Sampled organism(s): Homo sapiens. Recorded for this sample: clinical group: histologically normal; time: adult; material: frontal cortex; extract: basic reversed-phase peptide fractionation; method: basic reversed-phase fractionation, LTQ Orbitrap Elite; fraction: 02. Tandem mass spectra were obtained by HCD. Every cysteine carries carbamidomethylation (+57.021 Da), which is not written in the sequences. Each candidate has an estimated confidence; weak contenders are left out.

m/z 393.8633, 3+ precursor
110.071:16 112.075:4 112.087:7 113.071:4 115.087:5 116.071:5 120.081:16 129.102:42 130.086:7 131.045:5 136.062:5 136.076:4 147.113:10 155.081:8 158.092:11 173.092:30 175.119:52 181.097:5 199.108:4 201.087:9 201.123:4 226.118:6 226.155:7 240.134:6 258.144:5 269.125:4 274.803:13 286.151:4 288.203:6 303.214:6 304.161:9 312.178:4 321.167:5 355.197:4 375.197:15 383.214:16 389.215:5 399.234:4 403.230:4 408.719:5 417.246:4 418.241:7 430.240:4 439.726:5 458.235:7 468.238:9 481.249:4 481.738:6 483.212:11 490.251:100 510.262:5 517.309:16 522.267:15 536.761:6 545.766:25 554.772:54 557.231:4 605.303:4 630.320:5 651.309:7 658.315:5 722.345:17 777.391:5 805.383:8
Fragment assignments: y1 = 175.119; y2 = 304.161; y3 = 375.197; y4 = 522.267; y5 = 651.309; y6 = 722.345; y7++ = 439.726; y8++ = 490.251; y9++ = 554.772; b2 = 201.087; b4 = 458.235; b6 = 658.315; b7 = 805.383; y1-NH3 = 158.092; y2-H2O = 286.151; y8-H2O++ = 481.249; y8-NH3++ = 481.738; y9-H2O++ = 545.766; a2 = 173.092; a4 = 430.240; a6 = 630.320; a7 = 777.391; immonium R-NH3 = 112.087; immonium F = 120.081
Leading candidate: AETRAEFAER - 99%
Calculated mass: 1178.5680 Da; Precursor error: +0.1 ppm; Backbone bonds with an ion: 9 of 9; Order not shown by the fragments: none